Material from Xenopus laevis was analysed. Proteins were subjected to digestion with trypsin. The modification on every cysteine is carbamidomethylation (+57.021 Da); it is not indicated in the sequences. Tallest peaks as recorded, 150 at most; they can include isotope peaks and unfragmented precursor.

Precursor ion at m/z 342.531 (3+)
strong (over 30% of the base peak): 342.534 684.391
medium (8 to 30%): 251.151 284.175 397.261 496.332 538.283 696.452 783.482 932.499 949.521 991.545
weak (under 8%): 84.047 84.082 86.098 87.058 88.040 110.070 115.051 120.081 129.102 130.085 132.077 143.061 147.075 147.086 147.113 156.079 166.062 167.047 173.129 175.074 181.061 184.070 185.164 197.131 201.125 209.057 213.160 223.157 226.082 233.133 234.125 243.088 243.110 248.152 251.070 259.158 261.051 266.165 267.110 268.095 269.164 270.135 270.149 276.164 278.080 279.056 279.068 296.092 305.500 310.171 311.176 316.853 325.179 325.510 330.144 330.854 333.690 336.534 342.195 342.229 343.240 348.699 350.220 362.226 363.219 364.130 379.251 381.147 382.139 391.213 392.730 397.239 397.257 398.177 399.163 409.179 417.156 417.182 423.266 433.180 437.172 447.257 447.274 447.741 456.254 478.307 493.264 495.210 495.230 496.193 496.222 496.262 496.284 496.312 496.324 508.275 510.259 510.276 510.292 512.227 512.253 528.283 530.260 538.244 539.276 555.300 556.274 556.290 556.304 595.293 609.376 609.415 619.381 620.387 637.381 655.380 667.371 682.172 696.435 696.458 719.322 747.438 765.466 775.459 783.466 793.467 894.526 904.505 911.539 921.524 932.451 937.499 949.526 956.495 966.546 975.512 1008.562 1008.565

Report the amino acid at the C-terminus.
Lysine, K.

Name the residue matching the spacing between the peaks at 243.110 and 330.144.
Observed 87.034, residue mass 87.032, matched to serine (S).

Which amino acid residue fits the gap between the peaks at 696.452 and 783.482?
The spacing comes out at 87.030. That corresponds to serine (S), residue mass 87.032.

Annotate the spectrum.
mz,ion
147.113,y1
284.175,y2
397.257,y3
496.324,y4
609.415,y5
696.452,y6
783.482,y7
911.539,y8
243.110,b2
330.144,b3
417.182,b4
530.260,b5
129.102,y1-18
130.085,y1-17
266.165,y2-18
379.251,y3-18
765.466,y7-18
894.526,y8-17
447.274,y8-18^2
226.082,b2-17
399.163,b4-18
512.253,b5-18
87.058,a1
336.534,prec-18^3
342.534,prec^3
350.220,int. VLH
84.047,imm Q-17
84.082,imm K-17
86.098,imm L/I
110.070,imm H

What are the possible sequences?
* NQSSLVLHK [very high]

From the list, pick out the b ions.
b2, b3, b4 and b5.

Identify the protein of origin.
Ras-related protein ralB-A (ralb-a, Q9YH09), residues 8 to 16; number of other genes with the same peptide: 1.

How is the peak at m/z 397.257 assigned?
The ion at m/z 397.257 is y3, corresponding to the last 3 residues (LHK), charge 1+.

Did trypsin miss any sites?
Zero.